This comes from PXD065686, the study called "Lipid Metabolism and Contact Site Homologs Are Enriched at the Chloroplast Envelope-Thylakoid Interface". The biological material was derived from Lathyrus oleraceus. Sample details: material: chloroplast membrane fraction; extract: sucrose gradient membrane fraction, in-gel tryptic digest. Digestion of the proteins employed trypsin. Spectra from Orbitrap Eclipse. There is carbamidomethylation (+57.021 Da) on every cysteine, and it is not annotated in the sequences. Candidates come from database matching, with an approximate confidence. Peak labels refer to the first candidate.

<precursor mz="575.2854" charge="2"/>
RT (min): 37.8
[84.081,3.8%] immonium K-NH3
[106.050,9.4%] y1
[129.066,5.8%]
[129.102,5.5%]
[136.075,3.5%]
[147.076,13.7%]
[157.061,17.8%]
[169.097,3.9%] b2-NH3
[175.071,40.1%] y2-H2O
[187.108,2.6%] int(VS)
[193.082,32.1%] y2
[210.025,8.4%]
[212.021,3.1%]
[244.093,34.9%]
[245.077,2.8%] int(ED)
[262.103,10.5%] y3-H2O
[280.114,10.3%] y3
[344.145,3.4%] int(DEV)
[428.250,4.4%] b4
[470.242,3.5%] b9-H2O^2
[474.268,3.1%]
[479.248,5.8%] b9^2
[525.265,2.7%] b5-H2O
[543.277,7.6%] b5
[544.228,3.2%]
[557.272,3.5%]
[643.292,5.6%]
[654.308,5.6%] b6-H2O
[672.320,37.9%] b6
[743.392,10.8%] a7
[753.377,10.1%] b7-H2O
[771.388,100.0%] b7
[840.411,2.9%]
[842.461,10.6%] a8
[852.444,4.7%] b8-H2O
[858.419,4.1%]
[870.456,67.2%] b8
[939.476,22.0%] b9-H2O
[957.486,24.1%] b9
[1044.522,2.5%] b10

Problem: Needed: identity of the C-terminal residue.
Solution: Serine, symbol S.

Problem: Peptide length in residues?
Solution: The peptide is 11 residues long.

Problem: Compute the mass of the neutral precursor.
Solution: 1148.556 Da [(m/z − 1.00728) × 2].

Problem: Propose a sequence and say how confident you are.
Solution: KGLEDEVVSSS
Probability: 99%

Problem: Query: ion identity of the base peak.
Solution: m/z 771.388: b7, the first 7 residues (KGLEDEV), charge 1+.

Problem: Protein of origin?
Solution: Protein MITOFERRINLIKE 1 (KIW84_012746, A0A9D5BIA6, Pisum sativum), residues 366 to 376.